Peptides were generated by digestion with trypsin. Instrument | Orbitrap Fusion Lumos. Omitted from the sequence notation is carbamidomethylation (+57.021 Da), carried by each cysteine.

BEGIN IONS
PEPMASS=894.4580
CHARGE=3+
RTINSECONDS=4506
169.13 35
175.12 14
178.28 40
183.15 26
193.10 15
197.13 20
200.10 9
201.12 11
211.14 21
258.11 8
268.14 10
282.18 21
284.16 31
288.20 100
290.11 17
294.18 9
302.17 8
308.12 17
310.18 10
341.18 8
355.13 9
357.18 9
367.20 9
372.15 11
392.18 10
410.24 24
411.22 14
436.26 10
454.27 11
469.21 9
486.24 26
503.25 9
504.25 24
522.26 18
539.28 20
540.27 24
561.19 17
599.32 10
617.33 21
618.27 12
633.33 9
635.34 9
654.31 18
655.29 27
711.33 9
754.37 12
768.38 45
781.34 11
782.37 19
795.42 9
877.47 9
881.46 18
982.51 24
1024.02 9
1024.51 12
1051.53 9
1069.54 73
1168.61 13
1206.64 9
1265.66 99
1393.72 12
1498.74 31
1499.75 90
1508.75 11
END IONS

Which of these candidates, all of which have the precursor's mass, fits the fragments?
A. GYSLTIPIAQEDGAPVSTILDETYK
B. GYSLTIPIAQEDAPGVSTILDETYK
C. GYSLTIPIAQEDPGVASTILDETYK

Candidate A. The b and y ions that match come to 17 for A, 15 for B and 14 for C.

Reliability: 0.99
Annotated peaks:
1265.66 → y11
1069.54 → y9
768.38 → y6
284.16 → int PVS
655.29 → y5
410.24 → int PIAQ
504.25 → b5-H2O
982.51 → y8
540.27 → y4
617.33 → b6-H2O
282.18 → int PIA
539.28 → int PIAQE
654.31 → int PIAQED
522.26 → b5
881.46 → y7
308.12 → b3
290.11 → b3-H2O
193.10 → a2
411.22 → y3
1168.61 → y10
1024.51 → y19(2+) M+1
1393.72 → y13
1508.75 → y14
310.18 → y2
633.33 → y11(2+)
1051.53 → y9-H2O
1024.02 → y19(2+)
635.34 → b6
302.17 → int SLT